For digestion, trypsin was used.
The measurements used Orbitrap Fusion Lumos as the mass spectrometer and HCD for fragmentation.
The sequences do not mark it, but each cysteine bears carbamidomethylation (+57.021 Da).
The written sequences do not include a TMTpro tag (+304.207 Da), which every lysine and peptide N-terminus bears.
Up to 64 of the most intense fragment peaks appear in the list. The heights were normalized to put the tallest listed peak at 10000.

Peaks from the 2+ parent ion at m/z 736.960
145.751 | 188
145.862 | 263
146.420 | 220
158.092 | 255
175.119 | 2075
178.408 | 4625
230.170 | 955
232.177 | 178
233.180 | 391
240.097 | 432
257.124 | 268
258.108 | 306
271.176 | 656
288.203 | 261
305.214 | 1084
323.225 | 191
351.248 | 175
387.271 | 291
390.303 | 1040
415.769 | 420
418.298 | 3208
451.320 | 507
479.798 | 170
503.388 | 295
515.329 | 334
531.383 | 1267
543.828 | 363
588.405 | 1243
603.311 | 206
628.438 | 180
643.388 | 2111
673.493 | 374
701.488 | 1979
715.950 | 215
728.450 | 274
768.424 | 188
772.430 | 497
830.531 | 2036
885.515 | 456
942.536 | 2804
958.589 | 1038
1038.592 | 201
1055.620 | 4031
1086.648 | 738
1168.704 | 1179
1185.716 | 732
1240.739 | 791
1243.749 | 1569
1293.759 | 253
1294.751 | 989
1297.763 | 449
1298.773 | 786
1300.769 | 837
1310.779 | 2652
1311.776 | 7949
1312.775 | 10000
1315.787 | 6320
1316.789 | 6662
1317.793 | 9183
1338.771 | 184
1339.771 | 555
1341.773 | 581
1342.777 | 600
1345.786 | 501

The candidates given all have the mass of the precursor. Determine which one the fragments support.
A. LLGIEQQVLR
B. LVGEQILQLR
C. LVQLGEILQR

A
How many b and y ions match? 17 for A, 5 for B and 3 for C.

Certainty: high, 99%
Peak annotations: y1-NH3 = 158.092 | y1 = 175.119 | y2-NH3 = 271.176 | y2 = 288.203 | cleaved tag = 305.214 | y3 = 387.271 | a1 = 390.303 | b1 = 418.298 | a2 = 503.388 | y4 = 515.329 | b2 = 531.383 | b3 = 588.405 | y5 = 643.388 | a4 = 673.493 | b4 = 701.488 | prec-NH3^2 = 728.450 | y6 = 772.430 | b5 = 830.531 | y7 = 885.515 | y8 = 942.536 | b6 = 958.589 | y9-NH3 = 1038.592 | y9 = 1055.620 | b7 = 1086.648 | b8 = 1185.716